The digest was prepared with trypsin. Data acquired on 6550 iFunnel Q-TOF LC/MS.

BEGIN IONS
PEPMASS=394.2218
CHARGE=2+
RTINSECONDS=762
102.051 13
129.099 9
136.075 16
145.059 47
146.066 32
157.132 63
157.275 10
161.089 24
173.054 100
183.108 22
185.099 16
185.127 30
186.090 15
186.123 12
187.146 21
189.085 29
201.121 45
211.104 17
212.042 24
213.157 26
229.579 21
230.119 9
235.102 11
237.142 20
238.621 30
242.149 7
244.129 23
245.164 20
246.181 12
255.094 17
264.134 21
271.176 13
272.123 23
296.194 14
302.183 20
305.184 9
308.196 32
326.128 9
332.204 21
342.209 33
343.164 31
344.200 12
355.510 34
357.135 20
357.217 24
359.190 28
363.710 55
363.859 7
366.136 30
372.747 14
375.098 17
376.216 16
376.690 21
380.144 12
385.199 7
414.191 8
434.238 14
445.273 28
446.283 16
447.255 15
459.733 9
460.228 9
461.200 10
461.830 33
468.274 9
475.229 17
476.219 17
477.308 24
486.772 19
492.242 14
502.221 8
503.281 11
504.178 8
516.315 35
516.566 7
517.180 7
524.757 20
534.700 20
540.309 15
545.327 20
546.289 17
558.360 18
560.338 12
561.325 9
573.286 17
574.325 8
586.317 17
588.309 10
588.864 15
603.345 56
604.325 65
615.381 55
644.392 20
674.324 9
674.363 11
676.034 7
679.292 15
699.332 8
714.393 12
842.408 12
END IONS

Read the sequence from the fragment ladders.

Precursor neutral mass is 786.429 Da (m/z 394.2218, charge state 2+).

The y ladder begins at 19.018 (water plus a proton) and is read from the C-terminus:
y2 246.181: +227.163 = a gap that could be K + V
y4 445.273: +199.092 = a gap that could be A + Q
y5 516.315: +71.042 = A
y6 615.381: +99.066 = V
Intact peptide (MH+) less the final y ion: 172.06 = a gap that could be D + G

For the b series, read from the N-terminus and start from a proton (1.007):
b ion 173.054: +172.047 = a gap that could be D + G
b ion 272.123: +99.069 = V
b ion 343.164: +71.041 = A
b ion 414.191: +71.027 = A
From the end of the b ladder to the whole peptide (MH+, less water): 355.23 = a gap of unknown composition

Given the precursor mass, the b ion at 414.191 and the y ion at 246.181 break bonds that are 128.07 apart: Q

Combined: [172.047 Da]VAAQ[227.163 Da]. These steps give only the mass of each gap.

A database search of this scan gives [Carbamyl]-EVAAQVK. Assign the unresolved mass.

172.047 = [Carbamyl]-E (calculated 172.048)
227.163 = VK (calculated 227.163)
Total: 786.424 Da calculated, 786.429 Da from the precursor.

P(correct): 0.90
Fragment assignments: 145.059 (a(1)) | 173.054 (b(1)) | 242.149 (internal VAA) | 244.129 (a(2)) | 246.181 (y(2)) | 272.123 (b(2)) | 308.196 (y(6)++) | 343.164 (b(3)) | 357.217 (y(3)-NH3) | 414.191 (b(4)) | 445.273 (y(4)) | 516.315 (y(5)) | 615.381 (y(6))